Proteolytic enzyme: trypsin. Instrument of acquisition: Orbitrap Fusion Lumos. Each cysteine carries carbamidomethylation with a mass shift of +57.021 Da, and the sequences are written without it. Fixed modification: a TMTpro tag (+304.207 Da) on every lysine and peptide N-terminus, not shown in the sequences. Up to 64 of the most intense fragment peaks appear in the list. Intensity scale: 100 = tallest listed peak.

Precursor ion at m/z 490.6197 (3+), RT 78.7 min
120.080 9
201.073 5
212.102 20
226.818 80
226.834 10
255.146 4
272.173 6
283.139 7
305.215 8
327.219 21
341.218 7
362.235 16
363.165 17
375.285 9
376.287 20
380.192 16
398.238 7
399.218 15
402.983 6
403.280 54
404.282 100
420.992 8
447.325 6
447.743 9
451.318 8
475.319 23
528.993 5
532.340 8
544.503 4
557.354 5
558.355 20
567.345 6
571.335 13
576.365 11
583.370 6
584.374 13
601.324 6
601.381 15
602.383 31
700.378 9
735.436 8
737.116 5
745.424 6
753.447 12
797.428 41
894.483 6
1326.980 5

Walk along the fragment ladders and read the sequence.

A neutral mass of 1468.837 Da follows from the precursor at m/z 490.6197 with charge 3+.

y series, C-terminal end first, starting from the mass of water plus a proton (19.018):
y2 272.173: +253.155 = possibly P + R (order not shown)
y4 571.335: +299.162 = possibly L/I + W (order not shown)
y5 700.378: +129.043 = E
y6 797.428: +97.050 = P
y7 894.483: +97.055 = P
Gap from the last y ion to MH+: 575.36 = a stretch of undetermined residues

b ladder, read from the N-terminal end, beginning with a proton (1.007):
b1 362.235: +361.228 = G with the terminal +304.21
b2 475.319: +113.084 = L/I
b3 576.365: +101.046 = T

These singly charged ions give only part of the sequence: GLTPPE(299.162 Da)(253.155 Da). Leu and Ile weigh the same, so both are written L.

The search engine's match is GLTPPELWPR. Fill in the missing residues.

299.162 Da is LW, whose residues add up to 299.163.
253.155 Da is PR, whose residues add up to 253.154.
Its calculated mass is 1468.836 Da, and the precursor gives 1468.837.

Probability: 0.99
Peak identities: 272.173 y2; 571.335 y4; 700.378 y5; 797.428 y6; 399.218 y6++; 894.483 y7; 447.743 y7++; 362.235 b1; 475.319 b2; 576.365 b3; 255.146 y2-NH3; 558.355 b3-H2O; 447.325 a2; 305.215 cleaved tag